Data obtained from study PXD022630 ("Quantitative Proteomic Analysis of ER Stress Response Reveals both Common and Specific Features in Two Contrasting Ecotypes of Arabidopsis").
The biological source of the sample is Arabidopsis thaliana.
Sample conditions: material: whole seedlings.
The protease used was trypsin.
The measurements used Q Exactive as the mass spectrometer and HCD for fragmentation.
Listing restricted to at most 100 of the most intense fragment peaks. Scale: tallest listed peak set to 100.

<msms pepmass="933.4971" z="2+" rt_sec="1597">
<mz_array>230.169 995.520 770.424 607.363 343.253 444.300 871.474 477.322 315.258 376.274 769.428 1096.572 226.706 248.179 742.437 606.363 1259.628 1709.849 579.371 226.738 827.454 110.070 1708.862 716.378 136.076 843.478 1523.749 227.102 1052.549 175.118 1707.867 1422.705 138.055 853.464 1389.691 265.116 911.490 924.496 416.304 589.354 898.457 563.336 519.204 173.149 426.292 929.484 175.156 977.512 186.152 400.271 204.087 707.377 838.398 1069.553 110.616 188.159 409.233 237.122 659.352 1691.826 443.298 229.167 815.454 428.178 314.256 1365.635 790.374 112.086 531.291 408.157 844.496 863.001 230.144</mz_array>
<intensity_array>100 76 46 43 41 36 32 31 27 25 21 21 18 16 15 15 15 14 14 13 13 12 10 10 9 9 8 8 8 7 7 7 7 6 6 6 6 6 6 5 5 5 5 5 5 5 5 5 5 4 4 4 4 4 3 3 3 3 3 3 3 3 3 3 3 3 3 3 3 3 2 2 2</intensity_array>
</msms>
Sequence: [+229.1629]-LTYYTPEYETK[+229.1629] [confident, 99%]
Modifications: a TMT 6/10/11-plex tag on the N-terminus and a TMT 6/10/11-plex tag on K11; Elemental formula: C82[13C]8H134N14[15N]2O26; Observed mass: 1864.980 Da
Fragment assignments:
cleaved tag	230.169
y6	995.520
b4	770.424
b3	607.363
b1	343.253
b2	444.300
b5	871.474
y2	477.322
a1	315.258
y1	376.274
y4	769.428
y7	1096.572
a4	742.437
y3	606.363
y8	1259.628
a3	579.371
imm. Y	136.076
a5	843.478
y10	1523.749
internal PE	227.102
y9	1422.705
b5-18	853.464
internal TY	265.116
p-18^2+	924.496
a2	416.304
b3-18	589.354
internal PEYE	519.204
b2-18	426.292
y6-18	977.512
internal TY-28	237.122
internal TYY	428.178